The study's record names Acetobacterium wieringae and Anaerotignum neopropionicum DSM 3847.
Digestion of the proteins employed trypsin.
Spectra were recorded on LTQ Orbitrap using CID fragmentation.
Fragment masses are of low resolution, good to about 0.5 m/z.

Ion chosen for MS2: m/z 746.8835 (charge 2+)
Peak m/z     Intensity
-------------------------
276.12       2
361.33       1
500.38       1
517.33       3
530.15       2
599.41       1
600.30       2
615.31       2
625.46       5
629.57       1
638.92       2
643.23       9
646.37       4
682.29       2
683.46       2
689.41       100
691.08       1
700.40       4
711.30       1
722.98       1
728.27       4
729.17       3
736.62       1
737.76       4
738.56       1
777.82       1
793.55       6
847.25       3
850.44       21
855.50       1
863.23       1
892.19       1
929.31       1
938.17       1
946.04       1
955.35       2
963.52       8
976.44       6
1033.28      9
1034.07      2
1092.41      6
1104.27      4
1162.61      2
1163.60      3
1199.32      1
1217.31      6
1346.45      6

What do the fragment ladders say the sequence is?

Precursor m/z = 746.8835, charge = 2+, neutral mass = 1491.752 Da.

Take water plus a proton (19.018) as the start and read the y series from the C-terminus:
y? 517.33: +498.31 = residues not identified by this step
y? 646.37: +129.04 = E
y? 793.55: +147.18 = F
y? 850.44: +56.89 = G
y? 963.52: +113.08 = L/I
y? 1092.41: +128.89 = E
y? 1163.60: +71.19 = A
MH+ - last y ion: 329.16 = residues not identified by this step

b ladder from the N-terminus, baseline proton = 1.007:
b? 530.15: +529.14 = residues not identified by this step
b? 643.23: +113.08 = L/I
b? 700.40: +57.17 = G
b? 847.25: +146.85 = F
b? 976.44: +129.19 = E
b? 1104.27: +127.83 = K/Q
b? 1346.45: +242.18 = a gap that could be E + L/I, or K/Q + N
Taking water and the last b ion from MH+ leaves 128.30 = K/Q

Putting the steps together: {329.16}AELGFE(K/Q){242.18}(K/Q). This is not a full sequence. L stands for leucine or isoleucine, which have the same mass.

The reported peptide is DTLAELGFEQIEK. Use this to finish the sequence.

329.16: DTL, 329.159 by calculation
242.18: IE, 242.127 by calculation
Whole peptide: calculated 1491.746 Da, measured 1491.752.

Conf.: almost certain
Peak assignments:
517.33 → y4
530.15 → b5
615.31 → a6
625.46 → b6-H2O
643.23 → b6
646.37 → y5
682.29 → b7-H2O
689.41 → y12^2
700.40 → b7
737.76 → p-H2O^2
793.55 → y6
847.25 → b8
850.44 → y7
963.52 → y8
976.44 → b9
1092.41 → y9
1104.27 → b10
1163.60 → y10
1346.45 → b12